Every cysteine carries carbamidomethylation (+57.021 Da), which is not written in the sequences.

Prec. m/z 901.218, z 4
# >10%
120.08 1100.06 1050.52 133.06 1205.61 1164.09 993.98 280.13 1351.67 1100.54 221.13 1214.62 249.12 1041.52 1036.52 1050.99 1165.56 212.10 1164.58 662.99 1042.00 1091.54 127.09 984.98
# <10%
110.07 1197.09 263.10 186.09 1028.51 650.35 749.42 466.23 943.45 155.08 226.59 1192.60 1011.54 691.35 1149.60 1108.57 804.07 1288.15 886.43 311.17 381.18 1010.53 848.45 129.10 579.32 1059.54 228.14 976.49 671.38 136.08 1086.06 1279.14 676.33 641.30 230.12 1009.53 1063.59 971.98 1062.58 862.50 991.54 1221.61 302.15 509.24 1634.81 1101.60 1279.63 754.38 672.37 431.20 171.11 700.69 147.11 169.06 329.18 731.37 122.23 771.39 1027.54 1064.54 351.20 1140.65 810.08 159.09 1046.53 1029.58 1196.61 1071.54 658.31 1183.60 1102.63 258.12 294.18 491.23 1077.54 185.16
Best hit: FKDPENTTLYILDKFDGNSELVAELVALN[+0.9840]GFK
Reliability: fairly confident, 85%
PTMs: deamidation on N29 | Molecular formula: C165H253N37O53 | Bond coverage: 13 of 31 | Measured neutral mass: 3600.843 Da | Stretches of unproven order: F1-L9, Y10-S19, L21-V22
Assignments: [(120.08, "imm(F)"), (1100.06, "b19^2"), (1164.58, "b20^2"), (1091.54, "b19-17^2"), (1028.51, "b9-18"), (650.35, "y6"), (749.42, "y7"), (466.23, "y4"), (129.10, "y1-18"), (579.32, "y5"), (136.08, "imm(Y)"), (1063.59, "y10 isotope"), (1062.58, "y10"), (862.50, "y8"), (991.54, "y9"), (147.11, "y1"), (351.20, "y3"), (1046.53, "b9"), (294.18, "y2")]

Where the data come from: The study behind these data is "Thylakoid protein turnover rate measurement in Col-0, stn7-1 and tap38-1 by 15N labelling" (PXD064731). The biological source of the sample is Arabidopsis thaliana. Recorded for this sample: strain: Col-0; genotype: wild type; treatment: 15N metabolic labelling. The sample was digested using trypsin. The instrument was Orbitrap Exploris 240, and the fragmentation method was HCD.